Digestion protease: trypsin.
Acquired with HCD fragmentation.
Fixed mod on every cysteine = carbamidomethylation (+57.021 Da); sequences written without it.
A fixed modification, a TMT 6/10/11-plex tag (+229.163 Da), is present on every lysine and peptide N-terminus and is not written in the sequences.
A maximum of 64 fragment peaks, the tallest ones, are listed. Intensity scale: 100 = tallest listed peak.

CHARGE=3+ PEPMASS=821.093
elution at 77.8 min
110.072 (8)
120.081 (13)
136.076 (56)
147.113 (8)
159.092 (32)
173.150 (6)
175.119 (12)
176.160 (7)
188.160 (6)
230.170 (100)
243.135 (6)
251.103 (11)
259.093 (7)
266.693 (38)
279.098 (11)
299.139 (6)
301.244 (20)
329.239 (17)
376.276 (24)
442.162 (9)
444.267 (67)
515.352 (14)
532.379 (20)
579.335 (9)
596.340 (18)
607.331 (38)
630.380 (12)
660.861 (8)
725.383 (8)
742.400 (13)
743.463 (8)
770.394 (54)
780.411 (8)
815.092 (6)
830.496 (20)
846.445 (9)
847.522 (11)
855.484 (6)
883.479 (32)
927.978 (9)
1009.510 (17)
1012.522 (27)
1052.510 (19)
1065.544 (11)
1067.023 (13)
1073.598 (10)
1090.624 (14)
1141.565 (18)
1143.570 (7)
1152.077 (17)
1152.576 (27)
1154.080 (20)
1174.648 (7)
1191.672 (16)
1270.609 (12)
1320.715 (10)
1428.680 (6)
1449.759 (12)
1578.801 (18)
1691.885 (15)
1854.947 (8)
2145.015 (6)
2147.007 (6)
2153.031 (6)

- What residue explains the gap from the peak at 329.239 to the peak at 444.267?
  A gap of 115.028 fits aspartate (D), residue mass 115.027.

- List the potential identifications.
  VDYYLEEETGWSLDRK, confident

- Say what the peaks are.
  376.276 is y1+ | 532.379 is y2+ | 266.693 is y2++ | 847.522 is y5+ | 1090.624 is y7+ | 1191.672 is y8+ | 596.340 is y8++ | 1320.715 is y9+ | 660.861 is y9++ | 1449.759 is y10+ | 725.383 is y10++ | 1578.801 is y11+ | 1691.885 is y12+ | 846.445 is y12++ | 1854.947 is y13+ | 927.978 is y13++ | 1009.510 is y14++ | 1067.023 is y15++ | 329.239 is b1+ | 444.267 is b2+ | 607.331 is b3+ | 770.394 is b4+ | 883.479 is b5+ | 1012.522 is b6+ | 1141.565 is b7+ | 1270.609 is b8+ | 1428.680 is b10+ | 515.352 is y2-NH3+ | 630.380 is y3-NH3+ | 743.463 is y4-NH3+ | 830.496 is y5-NH3+ | 1073.598 is y7-NH3+ | 1174.648 is y8-NH3+ | 301.244 is a1+ | 579.335 is a3+ | 742.400 is a4+ | 855.484 is a5+ | 815.092 is p-H2O+++ | 243.135 is int. LE | 251.103 is int. DY-CO | 259.093 is int. EE | 279.098 is int. DY | 442.162 is int. DYY | 136.076 is imm Y | 159.092 is imm W | 230.170 is whole tag

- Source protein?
  alanine transaminase (Alat, Q9VYD9), residues 284 to 299.

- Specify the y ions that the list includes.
  y1, y2, y5, y7, y8, y9, y10, y11, y12, y13, y14 and y15.